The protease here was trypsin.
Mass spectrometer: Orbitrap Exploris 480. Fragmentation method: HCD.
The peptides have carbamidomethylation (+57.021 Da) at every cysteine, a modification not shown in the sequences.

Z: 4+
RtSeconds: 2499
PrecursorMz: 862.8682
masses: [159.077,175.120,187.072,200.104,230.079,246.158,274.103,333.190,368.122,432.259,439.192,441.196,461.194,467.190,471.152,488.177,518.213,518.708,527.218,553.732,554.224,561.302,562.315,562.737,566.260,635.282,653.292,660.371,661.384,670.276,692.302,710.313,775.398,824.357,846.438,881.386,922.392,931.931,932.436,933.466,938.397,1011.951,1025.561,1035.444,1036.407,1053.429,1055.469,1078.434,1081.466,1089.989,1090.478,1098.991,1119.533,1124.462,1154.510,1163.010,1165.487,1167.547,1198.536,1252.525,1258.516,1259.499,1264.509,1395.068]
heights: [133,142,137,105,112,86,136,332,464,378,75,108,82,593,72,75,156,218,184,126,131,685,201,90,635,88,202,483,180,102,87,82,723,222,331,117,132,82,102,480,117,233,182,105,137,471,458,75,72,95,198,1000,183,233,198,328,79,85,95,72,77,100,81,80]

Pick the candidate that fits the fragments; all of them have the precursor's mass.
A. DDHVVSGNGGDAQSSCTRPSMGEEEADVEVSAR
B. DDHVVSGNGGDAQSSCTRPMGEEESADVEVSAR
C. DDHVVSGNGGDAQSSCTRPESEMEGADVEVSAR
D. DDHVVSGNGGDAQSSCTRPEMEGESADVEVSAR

Candidate D.

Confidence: 0.99
Matched peaks: y20++ at 1098.991; y7 at 775.398; y5 at 561.302; b5 at 566.260; b4 at 467.190; y6 at 660.371; y9 at 933.466; b11 at 1053.429; b3 at 368.122; y19++ at 1055.469; y4 at 432.259; y3 at 333.190; y8 at 846.438; y21++ at 1163.010; y18++ at 1011.951; b12 at 1124.462; b8 at 824.357; b11-NH3++ at 518.708; b6 at 653.292; y20-NH3++ at 1090.478; y21-NH3++ at 1154.510; b11++ at 527.218; y11 at 1119.533; b11-H2O++ at 518.213; y1 at 175.120; internal DA at 187.072; b11-NH3 at 1036.407; internal GES at 274.103; internal SA at 159.077; b18++ at 922.392; b12-NH3++ at 554.224; b12-H2O++ at 553.732; b10 at 938.397; b9 at 881.386; internal GGD at 230.079; b9++ at 441.196; b20++ at 1035.444; internal AQ at 200.104; y17++ isotope at 932.436; b14++ at 670.276; y22++ at 1198.536; y20-H2O++ at 1089.989; b12++ at 562.737; b6-H2O at 635.282; b7-H2O at 692.302; y2 at 246.158; b10-NH3++ at 461.194; y17++ at 931.931; b7 at 710.313; b27++ at 1395.068; b22++ at 1165.487; b24++ at 1258.516; a4 at 439.192; b13 at 1252.525